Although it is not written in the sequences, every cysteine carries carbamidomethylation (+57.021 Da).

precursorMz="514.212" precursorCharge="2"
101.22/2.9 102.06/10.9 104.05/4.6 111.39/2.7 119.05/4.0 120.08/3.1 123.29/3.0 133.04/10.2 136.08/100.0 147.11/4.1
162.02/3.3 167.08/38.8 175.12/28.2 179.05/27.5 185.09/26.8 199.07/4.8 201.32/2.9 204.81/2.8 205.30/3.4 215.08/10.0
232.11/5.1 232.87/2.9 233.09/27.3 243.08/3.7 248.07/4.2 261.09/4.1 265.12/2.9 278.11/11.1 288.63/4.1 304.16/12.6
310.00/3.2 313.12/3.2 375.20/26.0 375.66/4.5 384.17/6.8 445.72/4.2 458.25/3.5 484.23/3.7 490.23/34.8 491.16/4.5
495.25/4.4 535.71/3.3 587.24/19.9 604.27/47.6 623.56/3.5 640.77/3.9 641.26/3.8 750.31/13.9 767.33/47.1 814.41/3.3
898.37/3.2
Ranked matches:
- EMYNDAER (0.99)
Matched intensity: 65%
Cleavages seen: 7 of 7
Protein: NXPE family member 4 (NXPE4, Q6UWF7)
Protein positions: 479-486
Observed mass: 1026.409 Da
Fragment ions: 175.12 is y1+ | 304.16 is y2+ | 375.20 is y3+ | 490.23 is y4+ | 604.27 is y5+ | 767.33 is y6+ | 384.17 is y6++ | 898.37 is y7+ | 261.09 is b2+ | 587.24 is y5-NH3+ | 750.31 is y6-NH3+ | 375.66 is y6-NH3++ | 243.08 is b2-H2O+ | 102.06 is a1+ | 233.09 is a2+ | 278.11 is int. YN | 104.05 is imm M | 136.08 is imm Y

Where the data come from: Biological source: Homo sapiens. Experimental condition: material: colorectal tissue, microdissected cells (FFPE); clinical group: adenoma. Protease used: trypsin. The fragmentation method was HCD.